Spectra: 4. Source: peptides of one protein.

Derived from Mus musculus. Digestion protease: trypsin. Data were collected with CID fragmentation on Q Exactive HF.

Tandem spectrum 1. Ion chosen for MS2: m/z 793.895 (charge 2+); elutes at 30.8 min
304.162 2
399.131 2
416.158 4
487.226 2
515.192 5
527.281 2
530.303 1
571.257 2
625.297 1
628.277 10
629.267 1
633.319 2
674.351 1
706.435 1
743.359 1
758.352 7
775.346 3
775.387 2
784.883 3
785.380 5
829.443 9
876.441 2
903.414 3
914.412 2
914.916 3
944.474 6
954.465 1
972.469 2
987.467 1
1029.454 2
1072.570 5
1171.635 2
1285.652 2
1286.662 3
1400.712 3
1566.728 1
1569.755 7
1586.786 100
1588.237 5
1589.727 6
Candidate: WNDVKDPVSIEER
Assignment confidence: secure
Explained peaks:
304.162 2 y2
399.131 2 b3-NH3
416.158 4 b3
487.226 2 unknown
515.192 5 unknown
527.281 2 unknown
530.303 1 unknown
571.257 2 unknown
625.297 1 b5-H2O
628.277 10 unknown
629.267 1 unknown
633.319 2 y5
674.351 1 unknown
706.435 1 unknown
743.359 1 unknown
758.352 7 b6
775.346 3 unknown
775.387 2 unknown
784.883 3 prec-H2O^2
785.380 5 prec-NH3^2
829.443 9 y7
876.441 2 unknown
903.414 3 unknown
914.412 2 unknown
914.916 3 unknown
944.474 6 y8
954.465 1 b8
972.469 2 unknown
987.467 1 unknown
1029.454 2 unknown
1072.570 5 y9
1171.635 2 y10
1285.652 2 unknown
1286.662 3 y11
1400.712 3 y12
1566.728 1 unknown
1569.755 7 unknown
1586.786 100 prec
1588.237 5 unknown
1589.727 6 unknown

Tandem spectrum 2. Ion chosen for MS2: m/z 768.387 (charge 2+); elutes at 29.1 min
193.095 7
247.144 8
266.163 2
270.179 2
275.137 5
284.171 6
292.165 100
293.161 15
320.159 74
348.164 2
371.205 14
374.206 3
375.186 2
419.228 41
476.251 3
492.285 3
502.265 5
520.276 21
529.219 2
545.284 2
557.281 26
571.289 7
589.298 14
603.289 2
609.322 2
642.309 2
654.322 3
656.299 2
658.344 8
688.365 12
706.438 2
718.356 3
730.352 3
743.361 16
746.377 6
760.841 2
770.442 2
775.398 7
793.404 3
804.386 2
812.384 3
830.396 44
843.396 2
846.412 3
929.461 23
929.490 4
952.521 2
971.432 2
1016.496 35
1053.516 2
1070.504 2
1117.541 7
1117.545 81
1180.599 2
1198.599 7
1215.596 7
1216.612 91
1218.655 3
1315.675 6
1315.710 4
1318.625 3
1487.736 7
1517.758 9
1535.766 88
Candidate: [Carbamidomethyl]-YVVTSVSWWSHK
Assignment confidence: probable
Explained peaks:
193.095 7 a1
247.144 8 unknown
266.163 2 y2-H2O
270.179 2 unknown
275.137 5 unknown
284.171 6 y2
292.165 100 a2
293.161 15 unknown
320.159 74 b2
348.164 2 unknown
371.205 14 y3
374.206 3 unknown
375.186 2 int(TSVS)
419.228 41 b3
476.251 3 unknown
492.285 3 a4
502.265 5 b4-H2O
520.276 21 b4
529.219 2 unknown
545.284 2 unknown
557.281 26 y4
571.289 7 unknown
589.298 14 b5-H2O
603.289 2 unknown
609.322 2 unknown
642.309 2 unknown
654.322 3 unknown
656.299 2 unknown
658.344 8 y11^2
688.365 12 b6-H2O
706.438 2 unknown
718.356 3 unknown
730.352 3 unknown
743.361 16 y5
746.377 6 unknown
760.841 2 unknown
770.442 2 unknown
775.398 7 b7-H2O
793.404 3 b7
804.386 2 unknown
812.384 3 y6-H2O
830.396 44 y6
843.396 2 unknown
846.412 3 unknown
929.461 23 y7
929.490 4 unknown
952.521 2 unknown
971.432 2 unknown
1016.496 35 y8
1053.516 2 unknown
1070.504 2 unknown
1117.541 7 y9
1117.545 81 unknown
1180.599 2 unknown
1198.599 7 y10-H2O
1215.596 7 unknown
1216.612 91 y10
1218.655 3 unknown
1315.675 6 y11
1315.710 4 unknown
1318.625 3 unknown
1487.736 7 unknown
1517.758 9 unknown
1535.766 88 prec

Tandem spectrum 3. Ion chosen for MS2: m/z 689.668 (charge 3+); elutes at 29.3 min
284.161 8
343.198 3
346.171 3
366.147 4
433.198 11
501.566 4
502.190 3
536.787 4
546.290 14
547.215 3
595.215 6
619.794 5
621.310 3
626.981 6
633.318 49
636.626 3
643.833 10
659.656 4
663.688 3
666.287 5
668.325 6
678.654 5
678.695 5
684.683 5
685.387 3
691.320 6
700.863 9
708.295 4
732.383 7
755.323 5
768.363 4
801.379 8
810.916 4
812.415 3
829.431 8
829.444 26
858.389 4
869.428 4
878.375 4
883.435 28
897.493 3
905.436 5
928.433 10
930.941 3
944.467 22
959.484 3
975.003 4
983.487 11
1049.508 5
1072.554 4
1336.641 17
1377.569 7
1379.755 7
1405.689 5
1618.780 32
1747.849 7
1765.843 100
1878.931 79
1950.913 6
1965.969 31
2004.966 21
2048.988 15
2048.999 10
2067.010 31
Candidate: TSIFW[Dioxidation]NDVKDPVSIEER
Assignment confidence: probable
Explained peaks:
284.161 8 b3-H2O
343.198 3 int(DVK)
346.171 3 unknown
366.147 4 int(FW[Dioxidation])
433.198 11 y3
501.566 4 unknown
502.190 3 unknown
536.787 4 y9^2
546.290 14 y4
547.215 3 int(W[Dioxidation]NDV)
595.215 6 int(FW[Dioxidation]ND)
619.794 5 b10^2
621.310 3 unknown
626.981 6 y15^3
633.318 49 y5
636.626 3 unknown
643.833 10 y11^2
659.656 4 unknown
663.688 3 unknown
666.287 5 unknown
668.325 6 b11^2
678.654 5 unknown
678.695 5 unknown
684.683 5 unknown
685.387 3 unknown
691.320 6 unknown
700.863 9 y12^2
708.295 4 unknown
732.383 7 y6
755.323 5 unknown
768.363 4 unknown
801.379 8 y13-NH3^2
810.916 4 unknown
812.415 3 y7-NH3
829.431 8 unknown
829.444 26 y7
858.389 4 unknown
869.428 4 unknown
878.375 4 b7-H2O
883.435 28 y14^2
897.493 3 unknown
905.436 5 unknown
928.433 10 unknown
930.941 3 unknown
944.467 22 y8
959.484 3 unknown
975.003 4 unknown
983.487 11 y16^2
1049.508 5 unknown
1072.554 4 y9
1336.641 17 unknown
1377.569 7 unknown
1379.755 7 unknown
1405.689 5 unknown
1618.780 32 y13
1747.849 7 y14-H2O
1765.843 100 y14
1878.931 79 y15
1950.913 6 unknown
1965.969 31 y16
2004.966 21 unknown
2048.988 15 unknown
2048.999 10 unknown
2067.010 31 prec

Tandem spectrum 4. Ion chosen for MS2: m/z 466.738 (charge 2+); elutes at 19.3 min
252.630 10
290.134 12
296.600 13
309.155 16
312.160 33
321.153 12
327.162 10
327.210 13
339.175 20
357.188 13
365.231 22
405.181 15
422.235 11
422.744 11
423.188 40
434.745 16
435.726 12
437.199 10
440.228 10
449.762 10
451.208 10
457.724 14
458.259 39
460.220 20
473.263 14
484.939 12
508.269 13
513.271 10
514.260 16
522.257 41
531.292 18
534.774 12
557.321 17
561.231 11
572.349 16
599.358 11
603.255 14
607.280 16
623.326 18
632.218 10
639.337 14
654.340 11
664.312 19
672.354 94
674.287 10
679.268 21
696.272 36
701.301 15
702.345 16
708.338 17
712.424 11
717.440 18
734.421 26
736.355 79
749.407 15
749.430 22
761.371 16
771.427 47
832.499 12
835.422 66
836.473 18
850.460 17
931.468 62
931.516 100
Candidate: PVDVVEM[Oxidation]K
Assignment confidence: secure
Explained peaks:
252.630 10 y4-H2O^2
290.134 12 unknown
296.600 13 unknown
309.155 16 unknown
312.160 33 b3
321.153 12 unknown
327.162 10 unknown
327.210 13 unknown
339.175 20 unknown
357.188 13 unknown
365.231 22 unknown
405.181 15 y3-H2O
422.235 11 unknown
422.744 11 unknown
423.188 40 y3
434.745 16 prec-CH4SO^2
435.726 12 unknown
437.199 10 unknown
440.228 10 unknown
449.762 10 unknown
451.208 10 unknown
457.724 14 unknown
458.259 39 y4-CH4SO
460.220 20 unknown
473.263 14 unknown
484.939 12 unknown
508.269 13 unknown
513.271 10 unknown
514.260 16 unknown
522.257 41 y4
531.292 18 unknown
534.774 12 unknown
557.321 17 unknown
561.231 11 unknown
572.349 16 unknown
599.358 11 unknown
603.255 14 unknown
607.280 16 unknown
623.326 18 unknown
632.218 10 unknown
639.337 14 b6
654.340 11 unknown
664.312 19 unknown
672.354 94 y6-CH4SO
674.287 10 unknown
679.268 21 unknown
696.272 36 unknown
701.301 15 unknown
702.345 16 unknown
708.338 17 unknown
712.424 11 unknown
717.440 18 unknown
734.421 26 unknown
736.355 79 y6
749.407 15 unknown
749.430 22 unknown
761.371 16 unknown
771.427 47 y7-CH4SO
832.499 12 unknown
835.422 66 y7
836.473 18 unknown
850.460 17 unknown
931.468 62 unknown
931.516 100 unknown

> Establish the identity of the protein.
Eukaryotic translation initiation factor 3 subunit B (Eif3b, Q8JZQ9).

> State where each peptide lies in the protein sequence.
TSIFWNDVKDPVSIEER (305-321), WNDVKDPVSIEER (309-321), PVDVVEMK (544-551), YVVTSVSWWSHK (654-665).

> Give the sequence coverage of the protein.
Covered: 37 of 803 residues = 5%.